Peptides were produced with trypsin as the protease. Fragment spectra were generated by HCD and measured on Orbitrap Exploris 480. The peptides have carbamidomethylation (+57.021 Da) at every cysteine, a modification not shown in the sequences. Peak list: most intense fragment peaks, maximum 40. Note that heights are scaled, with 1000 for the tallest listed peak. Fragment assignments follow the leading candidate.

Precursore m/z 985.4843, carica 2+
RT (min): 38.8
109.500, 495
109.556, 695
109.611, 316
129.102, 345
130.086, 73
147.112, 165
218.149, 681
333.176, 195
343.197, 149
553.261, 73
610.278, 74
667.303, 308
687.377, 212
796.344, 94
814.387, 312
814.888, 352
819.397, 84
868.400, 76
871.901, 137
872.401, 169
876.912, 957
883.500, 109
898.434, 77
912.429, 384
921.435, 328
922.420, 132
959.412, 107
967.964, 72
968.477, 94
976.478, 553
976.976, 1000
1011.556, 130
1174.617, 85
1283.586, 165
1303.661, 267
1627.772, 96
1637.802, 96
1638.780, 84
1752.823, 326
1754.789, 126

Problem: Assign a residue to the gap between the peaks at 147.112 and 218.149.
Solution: The gap comes to 71.037. The residue that fits is alanine (A), residue mass 71.037.

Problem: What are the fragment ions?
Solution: 147.112 y1 +K | 218.149 y2 +A | 333.176 y3 +D | 553.261 y5 +GY | 610.278 y6 +G | 667.303 y7 +G | 796.344 y8 +E | 959.412 y9 +Y | 1283.586 y12 +PVQ | 1627.772 y15 +STR | 814.387 y15++ | 871.901 y16++ +D | 921.435 y17++ +V | 343.197 b3 +KVD | 687.377 b6 +STR | 883.500 b8 +PV | 1011.556 b9 +Q | 1174.617 b10 +Y | 1303.661 b11 +E | 1637.802 b15 | 819.397 b15++ | 1752.823 b16 +D | 876.912 b16++ | 912.429 b17++ +A | 129.102 y1-H2O | 130.086 y1-NH3 | 868.400 b16-NH3++ | 976.478 precursor-H2O++ | 976.976 precursor-NH3++ | 814.888 y15++ M+1 | 872.401 y16++ M+1

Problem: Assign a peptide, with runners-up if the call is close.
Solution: KVDSTRPVQYEGGGYDAK
Estimated probability: 99%

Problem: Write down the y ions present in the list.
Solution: y1, y2, y3, y5, y6, y7, y8, y9, y12, y15, y16 and y17.

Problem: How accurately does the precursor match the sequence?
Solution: The error is 0.0 ppm relative to the theoretical m/z of 985.4843.

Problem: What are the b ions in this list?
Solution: b3, b6, b8, b9, b10, b11, b15, b16 and b17.